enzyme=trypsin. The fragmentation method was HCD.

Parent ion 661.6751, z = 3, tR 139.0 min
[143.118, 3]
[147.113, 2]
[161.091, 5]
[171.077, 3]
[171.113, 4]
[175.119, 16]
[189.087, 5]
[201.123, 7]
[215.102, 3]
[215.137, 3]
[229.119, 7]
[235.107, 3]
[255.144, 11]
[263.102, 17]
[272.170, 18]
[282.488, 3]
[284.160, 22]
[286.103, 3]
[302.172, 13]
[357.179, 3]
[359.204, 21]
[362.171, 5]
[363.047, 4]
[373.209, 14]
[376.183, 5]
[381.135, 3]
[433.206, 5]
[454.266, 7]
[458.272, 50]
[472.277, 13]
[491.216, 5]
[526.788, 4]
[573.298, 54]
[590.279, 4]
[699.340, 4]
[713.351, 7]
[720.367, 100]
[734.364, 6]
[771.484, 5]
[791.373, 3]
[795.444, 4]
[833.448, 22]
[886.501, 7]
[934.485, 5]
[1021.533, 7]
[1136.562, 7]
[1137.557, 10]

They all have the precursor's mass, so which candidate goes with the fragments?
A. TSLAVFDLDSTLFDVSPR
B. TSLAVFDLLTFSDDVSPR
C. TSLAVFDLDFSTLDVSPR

A, that is, TSLAVFDLDSTLFDVSPR. Ion matches (b and y): 15 for A, 11 for B and 12 for C.

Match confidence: very strong
Ions assigned: 175.119 -> y1 +R; 272.170 -> y2 +P; 359.204 -> y3 +S; 458.272 -> y4 +V; 573.298 -> y5 +D; 720.367 -> y6 +F; 833.448 -> y7 +L; 934.485 -> y8 +T; 1021.533 -> y9 +S; 1136.562 -> y10 +D; 189.087 -> b2 +TS; 302.172 -> b3 +L; 373.209 -> b4 +A; 472.277 -> b5 +V; 734.364 -> b7 +FD; 255.144 -> y2-NH3; 171.077 -> b2-H2O; 284.160 -> b3-H2O; 454.266 -> b5-H2O; 161.091 -> a2; 143.118 -> AV-CO internal; 171.113 -> AV internal; 201.123 -> SL internal; 215.102 -> DV internal; 215.137 -> TL internal; 229.119 -> DL internal; 235.107 -> FD-CO internal; 263.102 -> FD internal; 362.171 -> VFD internal; 433.206 -> AVFD internal; 491.216 -> FDLD internal